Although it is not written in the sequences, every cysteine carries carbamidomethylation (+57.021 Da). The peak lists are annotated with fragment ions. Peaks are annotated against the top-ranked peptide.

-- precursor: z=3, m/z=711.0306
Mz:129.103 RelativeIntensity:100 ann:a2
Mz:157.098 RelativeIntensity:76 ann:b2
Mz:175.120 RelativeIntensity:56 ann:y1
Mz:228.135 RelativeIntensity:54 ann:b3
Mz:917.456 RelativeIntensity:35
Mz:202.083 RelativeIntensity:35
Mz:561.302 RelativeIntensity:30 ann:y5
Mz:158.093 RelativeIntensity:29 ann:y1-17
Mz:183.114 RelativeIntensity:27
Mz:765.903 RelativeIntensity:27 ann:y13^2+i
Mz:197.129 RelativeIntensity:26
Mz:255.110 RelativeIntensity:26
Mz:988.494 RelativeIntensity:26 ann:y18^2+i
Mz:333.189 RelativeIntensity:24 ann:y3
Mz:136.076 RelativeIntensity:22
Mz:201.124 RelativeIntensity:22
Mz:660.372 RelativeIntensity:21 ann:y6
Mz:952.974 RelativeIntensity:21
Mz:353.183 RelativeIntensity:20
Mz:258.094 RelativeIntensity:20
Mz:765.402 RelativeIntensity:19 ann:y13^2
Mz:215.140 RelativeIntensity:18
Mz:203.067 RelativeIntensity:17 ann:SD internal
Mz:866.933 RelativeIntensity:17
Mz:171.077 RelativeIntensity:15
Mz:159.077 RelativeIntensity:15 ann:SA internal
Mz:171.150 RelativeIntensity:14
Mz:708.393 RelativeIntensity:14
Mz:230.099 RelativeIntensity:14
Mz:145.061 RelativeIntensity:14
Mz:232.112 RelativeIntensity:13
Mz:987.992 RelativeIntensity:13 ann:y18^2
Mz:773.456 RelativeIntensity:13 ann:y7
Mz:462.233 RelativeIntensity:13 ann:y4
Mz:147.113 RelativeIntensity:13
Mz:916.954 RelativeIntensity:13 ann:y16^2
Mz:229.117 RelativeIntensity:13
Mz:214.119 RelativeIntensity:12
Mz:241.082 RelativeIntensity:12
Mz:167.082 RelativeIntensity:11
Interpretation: GVAATSDDREVQELVVESAR, 0.99
Calculated mass: 2130.0553 Da; Precursor error: +6.9 ppm; Share of listed intensity explained: 56%; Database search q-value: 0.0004; Protein: Talin (MGAL_10B081162, A0A8B6F0P5); Protein's organism: Mytilus galloprovincialis; Measured neutral mass: 2130.070 Da; Stretches of unproven order: G1-V2, T5-D7, D8-E13, S18-A19

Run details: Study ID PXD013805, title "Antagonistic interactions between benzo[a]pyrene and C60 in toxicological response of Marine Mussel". In terms of species, the sample is from Mytilus galloprovincialis. Experimental condition: material: digestive gland. The digestion used trypsin. Instrument: LTQ Orbitrap Velos.